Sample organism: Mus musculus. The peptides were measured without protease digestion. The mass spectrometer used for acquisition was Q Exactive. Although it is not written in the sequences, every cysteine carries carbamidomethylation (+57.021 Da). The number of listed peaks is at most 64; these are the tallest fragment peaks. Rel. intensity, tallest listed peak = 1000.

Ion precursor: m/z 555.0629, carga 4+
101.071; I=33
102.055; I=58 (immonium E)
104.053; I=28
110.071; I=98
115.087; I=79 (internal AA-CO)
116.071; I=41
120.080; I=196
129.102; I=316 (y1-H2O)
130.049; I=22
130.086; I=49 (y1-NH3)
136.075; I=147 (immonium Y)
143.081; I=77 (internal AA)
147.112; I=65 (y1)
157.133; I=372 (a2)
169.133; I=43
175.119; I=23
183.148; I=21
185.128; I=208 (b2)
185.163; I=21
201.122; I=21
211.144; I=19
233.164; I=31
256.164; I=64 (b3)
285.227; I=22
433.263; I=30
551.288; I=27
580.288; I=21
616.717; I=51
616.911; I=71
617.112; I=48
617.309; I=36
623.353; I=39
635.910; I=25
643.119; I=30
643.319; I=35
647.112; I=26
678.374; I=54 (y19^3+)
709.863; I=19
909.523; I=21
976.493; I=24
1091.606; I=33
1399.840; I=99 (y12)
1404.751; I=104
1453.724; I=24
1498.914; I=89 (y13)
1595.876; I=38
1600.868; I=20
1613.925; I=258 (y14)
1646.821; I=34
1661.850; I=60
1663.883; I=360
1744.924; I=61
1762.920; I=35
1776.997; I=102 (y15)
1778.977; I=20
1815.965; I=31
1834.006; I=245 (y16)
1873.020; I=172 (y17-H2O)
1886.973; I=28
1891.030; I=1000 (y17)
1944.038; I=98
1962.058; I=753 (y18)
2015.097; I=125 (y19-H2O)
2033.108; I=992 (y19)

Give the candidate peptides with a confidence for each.
ALAAGGYDVEKNNSRIKLGLK [very strong, 99%]

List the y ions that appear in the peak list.
y1, y12, y13, y14, y15, y16, y17, y18 and y19.

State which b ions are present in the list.
b2 and b3.

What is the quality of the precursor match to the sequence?
theoretical_mz=555.0642; error=-2.4 ppm.

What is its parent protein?
Histone H1.5 (H1-5, P43276), residues 65 to 85 (shared; other genes: 1).